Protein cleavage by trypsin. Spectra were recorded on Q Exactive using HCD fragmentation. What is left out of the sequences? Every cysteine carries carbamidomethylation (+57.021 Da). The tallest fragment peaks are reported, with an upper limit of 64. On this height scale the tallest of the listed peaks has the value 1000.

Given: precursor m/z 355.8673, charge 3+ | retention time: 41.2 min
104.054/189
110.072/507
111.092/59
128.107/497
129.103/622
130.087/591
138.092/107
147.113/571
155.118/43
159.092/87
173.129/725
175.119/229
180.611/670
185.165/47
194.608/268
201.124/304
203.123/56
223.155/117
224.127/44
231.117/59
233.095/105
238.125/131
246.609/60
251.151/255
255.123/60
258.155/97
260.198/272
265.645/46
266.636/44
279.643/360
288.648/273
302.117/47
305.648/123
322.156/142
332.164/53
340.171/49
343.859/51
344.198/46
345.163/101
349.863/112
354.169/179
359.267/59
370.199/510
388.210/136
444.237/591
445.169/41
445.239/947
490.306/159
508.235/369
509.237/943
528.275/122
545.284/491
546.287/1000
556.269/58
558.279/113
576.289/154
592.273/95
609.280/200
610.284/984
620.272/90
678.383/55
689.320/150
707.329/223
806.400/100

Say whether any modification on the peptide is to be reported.
The answer is no.

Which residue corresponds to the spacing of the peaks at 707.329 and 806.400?
gap=99.071; residue=valine (V); residue mass=99.068

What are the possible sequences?
HLHSTMVIK
Estimated confidence: 99%

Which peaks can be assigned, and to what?
129.103 -> y1-H2O+, 130.087 -> y1-NH3+, 147.113 -> y1+, 370.199 -> b3-H2O+, 110.072 -> imm. H, 279.643 -> b5-H2O++, 288.648 -> b5++, 260.198 -> y2+, 194.608 -> b3++, 251.151 -> b2+, 707.329 -> b6+, 104.054 -> imm. M, 354.169 -> b6++, 490.306 -> y4+, 576.289 -> b5+, 689.320 -> b6-H2O+, 388.210 -> b3+, 238.125 -> b4++, 223.155 -> a2+, 558.279 -> b5-H2O+, 349.863 -> parent-H2O+++, 345.163 -> b6-H2O++, 806.400 -> b7+, 359.267 -> y3+, 678.383 -> y6+, 332.164 -> TMV internal, 344.198 -> MVI internal

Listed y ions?
y1, y2, y3, y4 and y6.

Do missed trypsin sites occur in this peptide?
No site was missed.

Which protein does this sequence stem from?
Importin-5 (IPO5, A0A8V0XP15, Gallus gallus), residues 550 to 558.